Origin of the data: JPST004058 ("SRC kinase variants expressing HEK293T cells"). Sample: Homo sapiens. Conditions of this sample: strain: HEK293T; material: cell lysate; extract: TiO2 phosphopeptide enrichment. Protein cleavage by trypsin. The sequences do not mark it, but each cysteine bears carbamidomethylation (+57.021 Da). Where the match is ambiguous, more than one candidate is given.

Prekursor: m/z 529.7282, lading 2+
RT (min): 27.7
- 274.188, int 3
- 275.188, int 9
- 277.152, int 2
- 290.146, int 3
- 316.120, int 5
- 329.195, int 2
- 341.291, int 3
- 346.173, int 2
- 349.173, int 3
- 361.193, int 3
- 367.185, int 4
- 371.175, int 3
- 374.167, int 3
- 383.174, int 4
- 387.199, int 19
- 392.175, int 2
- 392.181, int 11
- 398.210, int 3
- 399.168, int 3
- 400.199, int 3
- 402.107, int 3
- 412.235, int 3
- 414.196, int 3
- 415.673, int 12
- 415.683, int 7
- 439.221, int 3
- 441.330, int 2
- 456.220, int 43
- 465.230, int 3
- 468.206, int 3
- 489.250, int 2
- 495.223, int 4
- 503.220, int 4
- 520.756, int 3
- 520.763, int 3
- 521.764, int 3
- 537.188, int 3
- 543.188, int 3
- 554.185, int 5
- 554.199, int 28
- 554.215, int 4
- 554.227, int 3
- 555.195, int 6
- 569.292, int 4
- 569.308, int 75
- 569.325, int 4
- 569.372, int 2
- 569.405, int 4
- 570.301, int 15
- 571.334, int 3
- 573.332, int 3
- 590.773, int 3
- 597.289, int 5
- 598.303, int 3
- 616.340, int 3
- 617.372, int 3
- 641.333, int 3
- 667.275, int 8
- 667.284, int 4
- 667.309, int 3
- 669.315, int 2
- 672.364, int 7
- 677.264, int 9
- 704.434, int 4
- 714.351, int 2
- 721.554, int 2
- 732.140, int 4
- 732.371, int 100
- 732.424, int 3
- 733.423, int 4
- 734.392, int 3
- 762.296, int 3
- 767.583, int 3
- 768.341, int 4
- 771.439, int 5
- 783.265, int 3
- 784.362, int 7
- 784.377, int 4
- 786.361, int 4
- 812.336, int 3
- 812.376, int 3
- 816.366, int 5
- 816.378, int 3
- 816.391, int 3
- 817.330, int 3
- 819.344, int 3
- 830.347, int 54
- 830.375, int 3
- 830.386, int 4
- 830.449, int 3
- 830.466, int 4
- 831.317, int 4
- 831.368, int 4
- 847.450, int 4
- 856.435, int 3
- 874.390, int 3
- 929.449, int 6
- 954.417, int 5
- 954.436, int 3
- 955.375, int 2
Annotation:
| m/z | ion |
|---|---|
| 290.146 | y2+ |
| 387.199 | y3+ |
| 554.199 | y4+ |
| 667.284 | y5+ |
| 830.347 | y6+ |
| 415.673 | y6++ |
| 392.181 | b3+ |
| 456.220 | y4-H3PO4+ |
| 569.308 | y5-H3PO4+ |
| 732.371 | y6-H3PO4+ |
| 812.336 | y6-H2O+ |
| 374.167 | b3-H2O+ |
| 786.361 | b7-H3PO4+ |
Proposed sequence: DIYLS(+79.97)PDR (0.90)
Share of listed intensity explained: 52%
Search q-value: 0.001
From protein: U2 small nuclear ribonucleoprotein auxiliary factor 35 kDa subunit-related protein 2 (ZRSR2, Q15696)
Protein positions: 345-352